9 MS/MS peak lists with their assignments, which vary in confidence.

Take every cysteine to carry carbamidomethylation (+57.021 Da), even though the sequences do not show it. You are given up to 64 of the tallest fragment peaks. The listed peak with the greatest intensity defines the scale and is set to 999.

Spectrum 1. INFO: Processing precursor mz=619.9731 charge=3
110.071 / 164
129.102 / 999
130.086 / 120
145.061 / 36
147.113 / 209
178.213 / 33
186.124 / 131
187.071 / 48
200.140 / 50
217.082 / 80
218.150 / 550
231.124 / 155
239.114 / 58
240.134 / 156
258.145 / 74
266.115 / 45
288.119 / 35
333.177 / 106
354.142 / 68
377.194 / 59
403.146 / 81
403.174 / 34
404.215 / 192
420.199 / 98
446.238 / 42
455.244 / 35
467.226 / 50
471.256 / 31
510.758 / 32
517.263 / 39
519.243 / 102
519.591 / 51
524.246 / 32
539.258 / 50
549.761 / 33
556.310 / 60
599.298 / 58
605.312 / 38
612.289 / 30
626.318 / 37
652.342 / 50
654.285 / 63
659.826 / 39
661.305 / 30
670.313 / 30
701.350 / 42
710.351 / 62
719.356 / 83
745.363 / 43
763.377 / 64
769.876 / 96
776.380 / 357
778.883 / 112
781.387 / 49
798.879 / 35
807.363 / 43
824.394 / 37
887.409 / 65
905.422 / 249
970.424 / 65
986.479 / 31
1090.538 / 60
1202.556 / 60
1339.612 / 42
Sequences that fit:
  [+42.0106]-EKHTDLGKEGVTDADAK via the M+2 peak, probability 99%
Peak identities: 147.11 [y1], 218.15 [y2], 333.18 [y3], 404.22 [y4], 519.24 [y5], 719.36 [y7], 776.38 [y8], 905.42 [y9], 517.26 [y10 2+], 1090.54 [y11], 659.83 [y13 2+], 710.35 [y14 2+], 778.88 [y15 2+], 519.59 [y15 3+], 129.10 [y1-H2O], 130.09 [y1-NH3], 200.14 [y2-H2O], 701.35 [y7-H2O], 887.41 [y9-H2O], 769.88 [y15-H2O 2+], 186.12 [internal GK], 187.07 [internal EG], 217.08 [internal TD], 239.11 [internal HT], 240.13 [internal KE-H2O], 258.15 [internal KE], 288.12 [internal TDA], 354.14 [internal HTD], 403.15 [internal TDAD], 467.23 [internal HTDL], 110.07 [H immonium]

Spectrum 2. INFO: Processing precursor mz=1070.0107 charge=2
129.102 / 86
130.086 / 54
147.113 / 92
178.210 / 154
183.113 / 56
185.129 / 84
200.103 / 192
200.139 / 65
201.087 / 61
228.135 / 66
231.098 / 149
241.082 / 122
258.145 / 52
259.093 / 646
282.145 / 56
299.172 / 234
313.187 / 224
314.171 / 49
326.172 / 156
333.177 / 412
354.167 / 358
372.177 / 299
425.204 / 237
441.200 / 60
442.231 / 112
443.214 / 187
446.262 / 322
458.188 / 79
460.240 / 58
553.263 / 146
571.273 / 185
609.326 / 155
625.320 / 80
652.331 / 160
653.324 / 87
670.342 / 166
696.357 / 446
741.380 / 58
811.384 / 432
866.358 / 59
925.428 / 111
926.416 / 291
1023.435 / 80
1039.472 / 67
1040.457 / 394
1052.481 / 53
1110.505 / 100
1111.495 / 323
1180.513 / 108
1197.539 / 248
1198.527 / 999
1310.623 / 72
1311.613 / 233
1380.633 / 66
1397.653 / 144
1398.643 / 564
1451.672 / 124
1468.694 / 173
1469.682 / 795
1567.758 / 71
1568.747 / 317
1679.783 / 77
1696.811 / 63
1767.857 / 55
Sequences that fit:
  EEIAQVASISANN[+0.9840]DSYIGEK, probability 85%
  EEIAQVASISAN[+0.9840]NDSYIGEK, probability 10%
The peaks do not settle the modification site.
Peak identities for the first candidate: 147.11 [y1], 333.18 [y3], 446.26 [y4], 609.33 [y5], 696.36 [y6], 811.38 [y7], 926.42 [y8], 1040.46 [y9], 1111.50 [y10], 1198.53 [y11], 1311.61 [y12], 1398.64 [y13], 1469.68 [y14], 1568.75 [y15], 1696.81 [y16], 1767.86 [y17], 259.09 [b2], 372.18 [b3], 443.21 [b4], 571.27 [b5], 670.34 [b6], 741.38 [b7], 129.10 [y1-H2O], 130.09 [y1-NH3], 258.15 [y2-H2O], 1023.44 [y9-NH3], 1180.51 [y11-H2O], 1380.63 [y13-H2O], 1451.67 [y14-H2O], 1679.78 [y16-NH3], 241.08 [b2-H2O], 354.17 [b3-H2O], 425.20 [b4-H2O], 553.26 [b5-H2O], 652.33 [b6-H2O], 1310.62 [b13-H2O], 231.10 [a2], 185.13 [internal IA], 200.10 [internal AQ], 200.14 [internal QV-CO], 228.14 [internal QV], 299.17 [internal AQV], 313.19 [internal IAQ], 314.17 [internal EIA], 442.23 [internal EIAQ], 653.32 [b6-H2O iso1]

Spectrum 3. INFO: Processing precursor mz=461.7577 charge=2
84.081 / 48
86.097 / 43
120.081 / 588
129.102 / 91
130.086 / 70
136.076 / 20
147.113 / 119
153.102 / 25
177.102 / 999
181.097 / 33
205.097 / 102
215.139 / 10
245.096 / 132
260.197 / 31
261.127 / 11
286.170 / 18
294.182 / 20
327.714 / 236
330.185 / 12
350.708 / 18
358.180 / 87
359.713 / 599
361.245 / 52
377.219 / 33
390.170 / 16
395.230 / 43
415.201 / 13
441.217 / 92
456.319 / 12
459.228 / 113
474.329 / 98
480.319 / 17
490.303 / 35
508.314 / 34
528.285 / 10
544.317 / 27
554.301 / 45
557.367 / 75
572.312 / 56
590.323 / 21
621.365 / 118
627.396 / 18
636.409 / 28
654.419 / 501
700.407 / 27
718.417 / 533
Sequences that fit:
  GFPM[+15.9949]LTLK, probability 99%
Peak identities: 147.11 [y1], 260.20 [y2], 361.25 [y3], 474.33 [y4], 621.37 [y5], 718.42 [y6], 359.71 [y6 2+], 205.10 [b2], 129.10 [y1-H2O], 130.09 [y1-NH3], 456.32 [y4-H2O], 557.37 [y5-CH4SO], 654.42 [y6-CH4SO], 700.41 [y6-H2O], 327.71 [y6-CH4SO 2+], 350.71 [y6-H2O 2+], 177.10 [a2], 215.14 [internal LT], 245.10 [internal PM[+15.9949]], 261.13 [internal M[+15.9949]L], 358.18 [internal PM[+15.9949]L], 459.23 [internal PM[+15.9949]LT], 572.31 [internal PM[+15.9949]LTL], 84.08 [K-NH3 immonium], 86.10 [L/I immonium], 120.08 [F immonium]

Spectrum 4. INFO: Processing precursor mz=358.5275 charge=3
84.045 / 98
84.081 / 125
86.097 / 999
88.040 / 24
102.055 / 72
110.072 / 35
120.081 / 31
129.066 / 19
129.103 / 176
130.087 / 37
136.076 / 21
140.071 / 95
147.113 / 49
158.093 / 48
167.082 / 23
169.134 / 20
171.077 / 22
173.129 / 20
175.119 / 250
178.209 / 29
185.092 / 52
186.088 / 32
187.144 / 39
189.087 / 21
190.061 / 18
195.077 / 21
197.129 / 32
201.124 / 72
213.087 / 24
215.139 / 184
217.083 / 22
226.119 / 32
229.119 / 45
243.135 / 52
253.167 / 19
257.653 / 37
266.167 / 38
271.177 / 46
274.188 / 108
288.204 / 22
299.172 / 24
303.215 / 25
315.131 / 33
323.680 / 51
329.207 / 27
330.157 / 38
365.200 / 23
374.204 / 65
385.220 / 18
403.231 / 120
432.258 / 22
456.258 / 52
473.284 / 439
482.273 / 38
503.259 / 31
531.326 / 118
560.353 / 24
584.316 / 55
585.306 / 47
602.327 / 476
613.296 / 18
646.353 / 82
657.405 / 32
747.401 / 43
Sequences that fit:
  [-18.0106]-ETLTDKEVR via the M+1 peak, probability 99%
Peak identities: 175.12 [y1], 274.19 [y2], 403.23 [y3], 531.33 [y4], 266.17 [y4 2+], 646.35 [y5], 323.68 [y5 2+], 747.40 [y6], 374.20 [y6 2+], 213.09 [b2], 158.09 [y1-NH3], 385.22 [y3-H2O], 257.65 [y4-NH3 2+], 365.20 [y6-H2O 2+], 195.08 [b2-H2O], 84.05 [a1], 185.09 [a2], 187.14 [internal TL-CO], 189.09 [internal TD-CO], 197.13 [internal TL-H2O], 201.12 [internal EV-CO], 215.14 [internal TL], 217.08 [internal TD], 229.12 [internal EV], 84.08 [K-NH3 immonium], 86.10 [L/I immonium], 88.04 [D immonium], 102.06 [E immonium]

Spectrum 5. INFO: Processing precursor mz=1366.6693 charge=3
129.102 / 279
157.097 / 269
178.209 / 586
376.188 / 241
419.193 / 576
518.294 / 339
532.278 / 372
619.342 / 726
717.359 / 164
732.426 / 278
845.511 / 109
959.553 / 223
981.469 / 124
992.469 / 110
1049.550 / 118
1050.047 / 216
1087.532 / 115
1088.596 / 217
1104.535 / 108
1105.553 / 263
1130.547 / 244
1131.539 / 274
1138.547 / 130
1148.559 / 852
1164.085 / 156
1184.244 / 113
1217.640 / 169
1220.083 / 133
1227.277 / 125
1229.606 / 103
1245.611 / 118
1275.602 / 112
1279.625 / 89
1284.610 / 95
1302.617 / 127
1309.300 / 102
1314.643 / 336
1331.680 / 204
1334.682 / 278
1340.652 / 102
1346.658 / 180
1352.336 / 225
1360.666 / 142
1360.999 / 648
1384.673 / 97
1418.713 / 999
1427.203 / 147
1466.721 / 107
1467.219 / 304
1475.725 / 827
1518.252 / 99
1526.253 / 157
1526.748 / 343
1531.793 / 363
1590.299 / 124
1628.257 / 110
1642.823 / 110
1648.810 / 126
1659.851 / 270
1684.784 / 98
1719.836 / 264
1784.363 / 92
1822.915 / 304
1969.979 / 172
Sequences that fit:
  [+42.0106]-IFDLQ[+0.9840]GSDKTPPQATENDKFYQISNEENLITGNSLK, probability 90%
Peak identities: 518.29 [y5], 619.34 [y6], 732.43 [y7], 845.51 [y8], 959.55 [y9], 1088.60 [y10], 1217.64 [y11], 1331.68 [y12], 1418.71 [y13], 1531.79 [y14], 1659.85 [y15], 1822.92 [y16], 1969.98 [y17], 1049.55 [y18 2+], 1164.09 [y20 2+], 1314.64 [y23 2+], 1427.20 [y25 2+], 1475.73 [y26 2+], 1526.25 [y27 2+], 1590.30 [y28 2+], 1719.84 [y31 2+], 1784.36 [y32 2+], 1148.56 [b10], 1245.61 [b11], 1138.55 [b20 2+], 1220.08 [b21 2+], 1340.65 [b23 2+], 129.10 [y1-H2O], 1466.72 [y26-H2O 2+], 1467.22 [y26-NH3 2+], 1130.55 [b10-H2O], 1131.54 [b10-NH3], 1275.60 [b22-NH3 2+], 1360.67 [parent-H2O 3+], 1361.00 [parent-NH3 3+], 376.19 [internal FDL], 1050.05 [y18 2+ iso1], 1526.75 [y27 2+ iso1]

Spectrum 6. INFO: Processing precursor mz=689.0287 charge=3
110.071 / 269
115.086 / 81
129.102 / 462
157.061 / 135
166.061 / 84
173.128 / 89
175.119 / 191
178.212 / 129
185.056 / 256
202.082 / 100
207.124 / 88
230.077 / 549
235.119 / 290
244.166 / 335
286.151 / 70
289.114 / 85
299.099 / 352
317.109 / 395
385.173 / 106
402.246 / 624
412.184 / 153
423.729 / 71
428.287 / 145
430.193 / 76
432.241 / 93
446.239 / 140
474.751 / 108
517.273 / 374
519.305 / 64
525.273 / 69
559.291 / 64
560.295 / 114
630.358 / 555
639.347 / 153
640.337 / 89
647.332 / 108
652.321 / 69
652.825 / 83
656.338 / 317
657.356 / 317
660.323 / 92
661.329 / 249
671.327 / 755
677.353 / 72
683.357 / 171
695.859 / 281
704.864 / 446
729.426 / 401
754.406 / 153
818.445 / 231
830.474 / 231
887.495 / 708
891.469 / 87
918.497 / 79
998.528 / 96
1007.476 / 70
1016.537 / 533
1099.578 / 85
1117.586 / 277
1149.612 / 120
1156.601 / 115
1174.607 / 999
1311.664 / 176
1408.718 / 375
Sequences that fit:
  NN[+0.9840]SLKVPHGTEGTVIDVQR, probability 80%
  N[+0.9840]NSLKVPHGTEGTVIDVQR, probability 20%
The peaks do not settle the modification site.
Peak identities for the first candidate: 175.12 [y1], 402.25 [y3], 517.27 [y4], 630.36 [y5], 729.43 [y6], 830.47 [y7], 887.50 [y8], 1016.54 [y9], 1117.59 [y10], 559.29 [y10 2+], 1174.61 [y11], 1311.66 [y12], 656.34 [y12 2+], 1408.72 [y13], 704.86 [y13 2+], 818.45 [y15 2+], 918.50 [y17 2+], 230.08 [b2], 317.11 [b3], 430.19 [b4], 657.36 [b6], 754.41 [b7], 891.47 [b8], 446.24 [b8 2+], 474.75 [b9 2+], 525.27 [b10 2+], 286.15 [y2-NH3], 998.53 [y9-H2O], 1099.58 [y10-H2O], 1156.60 [y11-H2O], 647.33 [y12-H2O 2+], 695.86 [y13-H2O 2+], 299.10 [b3-H2O], 412.18 [b4-H2O], 639.35 [b6-H2O], 640.34 [b6-NH3], 202.08 [a2], 289.11 [a3], 683.36 [parent-NH3 3+], 207.12 [internal PH-CO], 235.12 [internal PH], 428.29 [internal SLKV], 110.07 [H immonium]

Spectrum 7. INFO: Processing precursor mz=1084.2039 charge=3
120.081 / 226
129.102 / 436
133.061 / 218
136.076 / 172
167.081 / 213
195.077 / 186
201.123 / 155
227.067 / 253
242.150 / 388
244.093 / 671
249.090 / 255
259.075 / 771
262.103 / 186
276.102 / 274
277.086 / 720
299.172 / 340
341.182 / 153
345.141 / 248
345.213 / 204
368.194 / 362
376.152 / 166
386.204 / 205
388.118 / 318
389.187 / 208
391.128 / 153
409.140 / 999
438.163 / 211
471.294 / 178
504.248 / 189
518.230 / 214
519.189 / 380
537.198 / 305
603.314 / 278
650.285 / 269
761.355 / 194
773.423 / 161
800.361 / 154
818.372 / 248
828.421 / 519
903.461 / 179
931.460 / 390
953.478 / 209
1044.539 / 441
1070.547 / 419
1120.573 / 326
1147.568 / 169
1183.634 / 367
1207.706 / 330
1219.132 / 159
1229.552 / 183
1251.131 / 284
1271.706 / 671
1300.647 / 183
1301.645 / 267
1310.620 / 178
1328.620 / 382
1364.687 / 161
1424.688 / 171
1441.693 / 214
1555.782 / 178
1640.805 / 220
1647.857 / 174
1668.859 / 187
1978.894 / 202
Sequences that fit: no peptide assigned

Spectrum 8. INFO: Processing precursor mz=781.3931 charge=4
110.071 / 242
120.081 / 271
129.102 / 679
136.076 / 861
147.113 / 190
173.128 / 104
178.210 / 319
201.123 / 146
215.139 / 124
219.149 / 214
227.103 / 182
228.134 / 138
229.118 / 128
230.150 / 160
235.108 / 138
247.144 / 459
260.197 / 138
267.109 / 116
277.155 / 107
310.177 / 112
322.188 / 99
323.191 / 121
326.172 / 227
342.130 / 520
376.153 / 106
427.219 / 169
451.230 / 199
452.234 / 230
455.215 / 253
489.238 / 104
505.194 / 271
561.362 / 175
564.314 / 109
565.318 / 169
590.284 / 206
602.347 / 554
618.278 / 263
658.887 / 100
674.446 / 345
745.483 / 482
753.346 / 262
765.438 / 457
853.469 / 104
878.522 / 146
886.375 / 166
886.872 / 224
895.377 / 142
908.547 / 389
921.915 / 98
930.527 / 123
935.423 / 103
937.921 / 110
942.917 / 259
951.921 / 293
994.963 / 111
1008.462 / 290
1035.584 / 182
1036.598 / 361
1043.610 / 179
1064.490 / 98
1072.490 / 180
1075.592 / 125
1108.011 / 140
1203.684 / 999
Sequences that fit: unidentified

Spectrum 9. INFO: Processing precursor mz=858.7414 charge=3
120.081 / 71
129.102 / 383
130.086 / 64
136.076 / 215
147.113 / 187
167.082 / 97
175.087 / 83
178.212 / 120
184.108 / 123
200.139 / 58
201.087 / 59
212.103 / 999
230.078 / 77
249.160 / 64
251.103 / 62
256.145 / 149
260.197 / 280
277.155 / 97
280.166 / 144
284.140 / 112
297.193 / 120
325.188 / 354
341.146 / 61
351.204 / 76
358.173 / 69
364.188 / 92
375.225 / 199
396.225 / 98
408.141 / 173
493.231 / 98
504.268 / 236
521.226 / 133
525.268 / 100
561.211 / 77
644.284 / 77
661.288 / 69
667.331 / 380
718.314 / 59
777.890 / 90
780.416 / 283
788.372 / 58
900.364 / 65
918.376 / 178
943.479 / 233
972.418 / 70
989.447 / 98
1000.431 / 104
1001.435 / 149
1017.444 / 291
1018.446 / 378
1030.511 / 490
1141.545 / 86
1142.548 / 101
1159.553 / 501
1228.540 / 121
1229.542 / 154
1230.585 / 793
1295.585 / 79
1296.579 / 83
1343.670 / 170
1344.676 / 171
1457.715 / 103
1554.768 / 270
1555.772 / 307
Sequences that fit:
  NDKW[+15.9949]TGW[+15.9949]VPNIAESYLYEDIK via the M+1 peak, probability 75%
  NDKW[+15.9949]TGW[+15.9949]VPN[+0.9840]IAESYLYEDIK, probability 15%
The 1 Da shift has two readings: isotope or deamidation.
Peak identities for the first candidate: 147.11 [y1], 260.20 [y2], 375.23 [y3], 504.27 [y4], 667.33 [y5], 780.42 [y6], 943.48 [y7], 1030.51 [y8], 1159.55 [y9], 1457.72 [y12], 1554.77 [y13], 777.89 [y13 2+], 230.08 [b2], 358.17 [b3], 718.31 [b6], 129.10 [y1-H2O], 130.09 [y1-NH3], 1141.55 [y9-H2O], 341.15 [b3-NH3], 184.11 [internal PN-CO], 201.09 [internal AE], 212.10 [internal PN], 249.16 [internal YL-CO], 251.10 [internal SY], 277.16 [internal YL], 325.19 [internal PNI], 364.19 [internal SYL], 396.23 [internal PNIA], 408.14 [internal YED], 493.23 [internal ESYL], 521.23 [internal LYED], 525.27 [internal PNIAE], 136.08 [Y immonium], 1142.55 [y9-H2O iso1], 1555.77 [y13 iso1]

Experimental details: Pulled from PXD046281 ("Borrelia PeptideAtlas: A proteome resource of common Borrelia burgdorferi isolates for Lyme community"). This one is from Borreliella burgdorferi. Proteome resource for common Borrelia burgdorferi isolates, built from total proteome, secretome and membrane proteome datasets of laboratory and infective isolates grown under different conditions. These runs cover B31 in stationary phase, surface-biotinylated membrane proteome of B31-5A4, and a high pH fractionated total proteome of B31-5A4.